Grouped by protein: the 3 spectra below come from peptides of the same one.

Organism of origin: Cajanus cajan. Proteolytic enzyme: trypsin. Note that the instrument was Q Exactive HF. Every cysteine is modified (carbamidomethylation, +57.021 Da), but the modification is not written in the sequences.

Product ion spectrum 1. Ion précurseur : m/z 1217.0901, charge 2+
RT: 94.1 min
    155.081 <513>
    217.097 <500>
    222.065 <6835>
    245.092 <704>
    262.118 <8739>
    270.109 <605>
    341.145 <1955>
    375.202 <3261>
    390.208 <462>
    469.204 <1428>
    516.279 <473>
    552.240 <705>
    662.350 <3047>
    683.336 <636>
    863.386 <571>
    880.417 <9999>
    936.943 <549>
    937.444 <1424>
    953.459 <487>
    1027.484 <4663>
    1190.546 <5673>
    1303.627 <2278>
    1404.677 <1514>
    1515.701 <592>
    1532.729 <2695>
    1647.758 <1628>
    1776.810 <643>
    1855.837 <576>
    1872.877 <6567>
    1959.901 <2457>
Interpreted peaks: {"390.208": "y3", "880.417": "y7", "1027.484": "y8", "1190.546": "y9", "1303.627": "y10", "1404.677": "y11", "1532.729": "y12", "1647.758": "y13", "1872.877": "y16", "936.943": "y16 2+", "1959.901": "y17", "262.118": "b2", "375.202": "b3", "863.386": "y7-NH3", "1515.701": "y12-NH3", "1855.837": "y16-NH3", "245.092": "b2-NH3", "155.081": "int. PG", "341.145": "int. PGAD", "469.204": "int. PGADQ"}
Best match: FNIVSPGADQTIYFPYTETNR, probability 99%

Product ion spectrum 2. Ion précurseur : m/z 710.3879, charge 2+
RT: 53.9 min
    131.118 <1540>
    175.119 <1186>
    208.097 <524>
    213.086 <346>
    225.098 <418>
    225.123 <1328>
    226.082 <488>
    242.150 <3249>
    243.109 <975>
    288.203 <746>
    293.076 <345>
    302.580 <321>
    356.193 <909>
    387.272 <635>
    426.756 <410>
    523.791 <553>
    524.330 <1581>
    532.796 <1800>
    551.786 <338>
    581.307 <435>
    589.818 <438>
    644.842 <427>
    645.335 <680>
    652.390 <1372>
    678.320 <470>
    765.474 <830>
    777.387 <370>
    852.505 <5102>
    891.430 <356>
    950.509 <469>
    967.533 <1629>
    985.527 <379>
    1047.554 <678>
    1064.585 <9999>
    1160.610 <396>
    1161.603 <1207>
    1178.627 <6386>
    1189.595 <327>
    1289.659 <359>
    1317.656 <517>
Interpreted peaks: {"175.119": "y1", "288.203": "y2", "387.272": "y3", "524.330": "y4", "652.390": "y5", "765.474": "y6", "852.505": "y7", "426.756": "y7 2+", "967.533": "y8", "1064.585": "y9", "532.796": "y9 2+", "1178.627": "y10", "589.818": "y10 2+", "242.150": "b2", "356.193": "b3", "950.509": "y8-NH3", "1047.554": "y9-NH3", "523.791": "y9-H2O 2+", "1160.610": "y10-H2O", "1161.603": "y10-NH3", "581.307": "y10-NH3 2+", "1289.659": "y11-NH3", "644.842": "y11-H2O 2+", "645.335": "y11-NH3 2+", "225.123": "b2-NH3", "213.086": "int. PD", "243.109": "int. QN", "678.320": "int. PDSLQH"}
Best match: IQNPDSLQHVLR, probability 99%

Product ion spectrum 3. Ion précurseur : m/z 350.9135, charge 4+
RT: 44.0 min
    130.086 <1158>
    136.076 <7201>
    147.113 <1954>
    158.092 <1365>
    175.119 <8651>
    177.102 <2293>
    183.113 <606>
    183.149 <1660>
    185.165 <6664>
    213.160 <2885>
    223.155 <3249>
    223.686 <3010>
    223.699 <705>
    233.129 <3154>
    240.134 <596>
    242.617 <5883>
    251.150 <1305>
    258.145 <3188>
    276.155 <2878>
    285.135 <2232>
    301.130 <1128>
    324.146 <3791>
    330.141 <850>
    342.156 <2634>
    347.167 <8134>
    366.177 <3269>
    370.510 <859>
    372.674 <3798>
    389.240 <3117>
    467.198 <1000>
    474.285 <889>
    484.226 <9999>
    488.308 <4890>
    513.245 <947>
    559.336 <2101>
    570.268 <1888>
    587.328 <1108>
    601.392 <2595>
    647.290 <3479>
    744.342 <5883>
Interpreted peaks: {"175.119": "y1", "347.167": "y3", "484.226": "y4", "242.617": "y4 2+", "647.290": "y5", "324.146": "y5 2+", "744.342": "y6", "372.674": "y6 2+", "370.510": "y9 3+", "158.092": "y1-NH3", "330.141": "y3-NH3", "467.198": "y4-NH3", "223.155": "int. HI-CO", "251.150": "int. HI", "285.135": "int. FH", "301.130": "int. YH", "342.156": "int. GFH", "366.177": "int. HID", "513.245": "int. FHID", "136.076": "immonium Y"}
Best match: SGFHIDPYHGDR, probability 99%

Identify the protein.
Sucrose synthase (KK1_004072, A0A151SSH8).

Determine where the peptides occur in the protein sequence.
IQNPDSLQHVLR (198-209), FNIVSPGADQTIYFPYTETNR (519-539), SGFHIDPYHGDR (706-717).

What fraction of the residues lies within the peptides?
6% of the protein: 45 of 800 residues.